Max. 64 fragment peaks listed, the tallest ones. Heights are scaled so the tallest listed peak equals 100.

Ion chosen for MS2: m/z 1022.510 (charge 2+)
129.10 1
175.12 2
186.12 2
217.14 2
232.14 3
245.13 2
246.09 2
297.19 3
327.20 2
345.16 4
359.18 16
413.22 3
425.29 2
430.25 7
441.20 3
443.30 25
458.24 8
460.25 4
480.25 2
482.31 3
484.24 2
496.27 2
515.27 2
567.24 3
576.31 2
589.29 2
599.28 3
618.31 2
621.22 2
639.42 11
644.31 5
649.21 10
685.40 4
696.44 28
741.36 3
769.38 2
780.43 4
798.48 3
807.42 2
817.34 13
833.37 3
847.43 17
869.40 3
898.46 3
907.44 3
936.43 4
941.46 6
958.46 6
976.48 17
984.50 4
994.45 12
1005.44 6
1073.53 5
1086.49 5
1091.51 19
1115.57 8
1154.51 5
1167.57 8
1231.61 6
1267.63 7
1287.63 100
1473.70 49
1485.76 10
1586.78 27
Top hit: IMNVIGEPVDEC(triox)GPVPAKK
Chance of being right: 90%
Not ruled out: none in contention
Modifications: trioxidation on C12
Elemental formula: C87H146N22O30S2
Cleavages seen: 11 of 18
From protein: ATP synthase subunit beta (BN1205_072870, A0A0F7UVN4)
Position in protein: 165-183
Protein's organism: Toxoplasma gondii
Precursor neutral mass: 2043.005 Da
Stretches of unproven order: I1-M2, G6-E7, P8-V9, P14-V15, P16-K19
Peak assignments: y4 = 443.30 | y6 = 639.42 | y7 = 696.44 | y8 = 847.43 | y9 = 976.48 | y10 = 1091.51 | y12 = 1287.63 | y14 = 1473.70 | y15 = 1586.78 | b2 = 245.13 | b3 = 359.18 | b4 = 458.24 | y1-H2O = 129.10 | y4-H2O = 425.29 | y9-H2O = 958.46 | a2 = 217.14 | a4 = 430.25 | internal MN = 246.09 | internal PAK = 297.19 | internal NVI = 327.20 | internal MNV = 345.16 | internal PVDEC(triox)G = 649.21

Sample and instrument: Species in the dataset: Homo sapiens and Toxoplasma gondii RH. The sample was digested using trypsin. Instrument used: Q Exactive HF.